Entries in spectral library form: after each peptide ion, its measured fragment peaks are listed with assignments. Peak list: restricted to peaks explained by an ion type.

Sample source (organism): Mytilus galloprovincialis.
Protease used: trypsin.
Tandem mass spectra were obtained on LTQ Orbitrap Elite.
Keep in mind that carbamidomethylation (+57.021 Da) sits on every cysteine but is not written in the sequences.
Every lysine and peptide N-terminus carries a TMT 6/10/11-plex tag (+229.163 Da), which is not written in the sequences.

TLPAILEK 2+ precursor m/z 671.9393
pic 230.17 intensité 9999 = whole tag
pic 303.22 intensité 1391 = a1+
pic 331.22 intensité 5210 = b1+
pic 376.27 intensité 3014 = y1+
pic 416.31 intensité 988 = a2+
pic 444.30 intensité 2595 = b2+
pic 505.32 intensité 844 = y2+
pic 584.40 intensité 666 = a4+
pic 612.39 intensité 1493 = b4+
pic 618.40 intensité 1548 = y3+
pic 697.48 intensité 857 = a5+
pic 725.47 intensité 646 = b5+
pic 731.48 intensité 645 = y4+
pic 802.52 intensité 699 = y5+
pic 899.57 intensité 3270 = y6+
Est. probability: 0.99

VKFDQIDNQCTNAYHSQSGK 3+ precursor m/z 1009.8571
pic 110.07 intensité 4148 = imm. H
pic 136.08 intensité 362 = imm. Y
pic 216.10 intensité 594 = int. TN
pic 225.10 intensité 863 = int. HS
pic 230.17 intensité 7529 = whole tag
pic 301.13 intensité 840 = int. YH
pic 301.24 intensité 1018 = a1+
pic 329.24 intensité 1329 = b1+
pic 376.28 intensité 933 = y1+
pic 433.30 intensité 2018 = y2+
pic 447.17 intensité 418 = int. CTNA
pic 520.33 intensité 4309 = y3+
pic 620.36 intensité 513 = int. KFD
pic 631.36 intensité 1135 = y4-NH3+
pic 648.39 intensité 3435 = y4+
pic 658.50 intensité 406 = a2+
pic 686.50 intensité 1417 = b2+
pic 717.41 intensité 563 = y5-H2O+
pic 735.42 intensité 9999 = y5+
pic 805.57 intensité 630 = a3+
pic 833.56 intensité 347 = b3+
pic 854.46 intensité 1172 = y6-H2O+
pic 872.48 intensité 5727 = y6+
pic 948.59 intensité 8817 = b4+
pic 1035.54 intensité 1988 = y7+
pic 1048.65 intensité 1328 = a5+
pic 1076.65 intensité 4482 = b5+
pic 1106.57 intensité 915 = y8+
pic 1161.74 intensité 1634 = a6+
pic 1189.74 intensité 1744 = b6+
pic 1220.61 intensité 709 = y9+
pic 1304.76 intensité 7768 = b7+
pic 1321.66 intensité 518 = y10+
pic 1401.78 intensité 340 = b8-NH3+
pic 1418.80 intensité 3855 = b8+
pic 1481.69 intensité 346 = y11+
pic 1546.86 intensité 3086 = b9+
pic 1789.91 intensité 589 = b11-H2O+
pic 1807.93 intensité 587 = b11+
pic 1921.98 intensité 861 = b12+
Est. probability: 0.99

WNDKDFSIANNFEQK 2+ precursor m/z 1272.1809
pic 230.17 intensité 9999 = whole tag
pic 376.28 intensité 1567 = y1+
pic 388.25 intensité 417 = a1+
pic 416.25 intensité 707 = b1+
pic 504.33 intensité 1301 = y2+
pic 530.29 intensité 469 = b2+
pic 633.38 intensité 806 = y3+
pic 645.32 intensité 2593 = b3+
pic 780.44 intensité 426 = y4+
pic 894.48 intensité 415 = y5+
pic 1002.57 intensité 591 = b4+
pic 1008.53 intensité 485 = y6+
pic 1079.56 intensité 347 = y7+
pic 1117.60 intensité 2695 = b5+
pic 1264.66 intensité 786 = b6+
pic 1333.68 intensité 494 = b7-H2O+
pic 1351.69 intensité 1463 = b7+
pic 1464.76 intensité 596 = b8+
Est. probability: 0.99